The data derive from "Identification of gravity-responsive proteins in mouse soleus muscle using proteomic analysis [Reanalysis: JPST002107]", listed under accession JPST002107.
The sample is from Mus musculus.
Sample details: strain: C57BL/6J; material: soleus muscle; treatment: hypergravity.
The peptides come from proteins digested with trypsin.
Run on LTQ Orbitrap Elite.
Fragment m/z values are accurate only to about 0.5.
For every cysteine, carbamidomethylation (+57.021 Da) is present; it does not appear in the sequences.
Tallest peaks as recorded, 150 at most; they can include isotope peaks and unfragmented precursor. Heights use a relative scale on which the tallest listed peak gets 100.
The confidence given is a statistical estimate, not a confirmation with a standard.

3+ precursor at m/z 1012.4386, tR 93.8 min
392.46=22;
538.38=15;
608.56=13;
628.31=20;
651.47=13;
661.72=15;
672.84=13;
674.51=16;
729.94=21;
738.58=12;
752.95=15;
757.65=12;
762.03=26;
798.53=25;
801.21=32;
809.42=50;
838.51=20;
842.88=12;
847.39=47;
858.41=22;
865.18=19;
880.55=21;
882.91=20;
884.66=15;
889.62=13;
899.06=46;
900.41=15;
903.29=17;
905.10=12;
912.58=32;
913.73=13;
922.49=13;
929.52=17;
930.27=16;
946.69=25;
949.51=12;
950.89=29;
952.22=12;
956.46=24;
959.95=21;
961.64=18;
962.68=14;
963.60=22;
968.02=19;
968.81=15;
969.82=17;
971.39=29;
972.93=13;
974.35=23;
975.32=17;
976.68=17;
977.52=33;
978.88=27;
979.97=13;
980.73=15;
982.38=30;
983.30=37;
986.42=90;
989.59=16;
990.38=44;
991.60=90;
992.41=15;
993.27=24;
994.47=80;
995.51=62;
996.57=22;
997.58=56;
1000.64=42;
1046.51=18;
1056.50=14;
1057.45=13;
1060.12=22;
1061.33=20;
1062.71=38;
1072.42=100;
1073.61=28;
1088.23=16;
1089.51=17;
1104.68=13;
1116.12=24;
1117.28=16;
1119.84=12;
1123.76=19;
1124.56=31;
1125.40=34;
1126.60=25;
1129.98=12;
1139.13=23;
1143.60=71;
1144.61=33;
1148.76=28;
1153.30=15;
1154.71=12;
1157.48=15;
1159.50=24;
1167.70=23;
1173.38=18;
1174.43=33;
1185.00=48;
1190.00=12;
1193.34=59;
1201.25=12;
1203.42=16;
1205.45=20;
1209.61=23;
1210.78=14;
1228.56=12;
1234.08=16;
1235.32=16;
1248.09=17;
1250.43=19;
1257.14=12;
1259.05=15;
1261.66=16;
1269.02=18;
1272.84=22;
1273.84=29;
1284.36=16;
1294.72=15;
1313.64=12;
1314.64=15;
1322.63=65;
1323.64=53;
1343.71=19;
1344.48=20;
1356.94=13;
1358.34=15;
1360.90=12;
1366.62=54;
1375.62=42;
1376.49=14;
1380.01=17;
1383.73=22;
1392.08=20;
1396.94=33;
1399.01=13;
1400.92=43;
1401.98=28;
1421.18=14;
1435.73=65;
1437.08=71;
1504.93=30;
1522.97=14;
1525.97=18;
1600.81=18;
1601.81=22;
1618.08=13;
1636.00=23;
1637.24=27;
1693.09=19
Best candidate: R[Deamidated]GTGGDSGPEEDYLSLGAEACNFMQSSAK - outside chance, 35%
Measured neutral mass: 3034.294 Da
Peak identities: y(9)+ at 1072.42 | y(10)+ at 1143.60 | b(14)+ at 1435.73 | b(13)+ or b(25)++ at 1322.63 | b(23)++ at 1193.34 | b(16)-H2O++ at 809.42 | b(21)++ at 1062.71 | y(20)++ at 1125.40 | y(10)+ isotope at 1144.61 | y(21)++ at 1174.43 | y(15)++ at 801.21 | y(8)+ at 912.58 | y(9)+ isotope at 1073.61 | b(15)++ at 762.03 | y(7)+ at 798.53 | b(12)+ at 1159.50 | y(4)+ at 392.46 | y(15)+ isotope at 1601.81 | y(12)+ at 1343.71 | y(15)+ at 1600.81 | y(8)+ isotope at 913.73 | y(6)+ at 651.47 | y(14)++ at 757.65 | b(22)++ at 1119.84 | y(26)++ at 1360.90